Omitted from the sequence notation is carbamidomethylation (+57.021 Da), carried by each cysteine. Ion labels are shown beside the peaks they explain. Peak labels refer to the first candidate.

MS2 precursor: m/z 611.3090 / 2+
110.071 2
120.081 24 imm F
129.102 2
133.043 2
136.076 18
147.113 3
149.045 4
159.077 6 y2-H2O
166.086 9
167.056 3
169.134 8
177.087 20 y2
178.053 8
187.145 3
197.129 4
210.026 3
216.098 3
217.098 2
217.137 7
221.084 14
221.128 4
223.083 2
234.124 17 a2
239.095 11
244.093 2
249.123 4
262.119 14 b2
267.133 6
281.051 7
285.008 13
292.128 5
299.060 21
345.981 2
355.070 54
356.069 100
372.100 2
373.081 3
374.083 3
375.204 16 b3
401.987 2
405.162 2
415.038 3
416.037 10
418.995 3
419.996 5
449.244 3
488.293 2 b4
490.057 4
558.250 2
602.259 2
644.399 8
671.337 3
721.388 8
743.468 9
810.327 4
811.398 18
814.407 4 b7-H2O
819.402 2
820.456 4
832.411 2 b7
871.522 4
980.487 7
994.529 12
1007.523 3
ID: NFILDQTNVSA (75%)
Precursor neutral mass: 1220.603 Da

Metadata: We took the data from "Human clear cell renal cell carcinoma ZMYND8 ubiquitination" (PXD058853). Species of origin: Homo sapiens. The study asks how the ubiquitin ligase adaptor SPOP modifies ZMYND8 in clear cell renal cell carcinoma and drives mTOR inhibitor resistance. For this dataset, tagged ZMYND8 was co-expressed with ubiquitin and SPOP in 293T cells and immunopurified (anti-HA or anti-Flag) to map ubiquitination sites. Conditions of this sample: strain: HEK293T; material: cell lysate immunoprecipitate; genotype: overexpression of tagged ZMYND8, ubiquitin and SPOP. The digesting enzyme was trypsin. The experiment used LTQ Orbitrap Elite as its mass spectrometer. Fragments with a clear isotope pattern were recalculated as singly charged ions.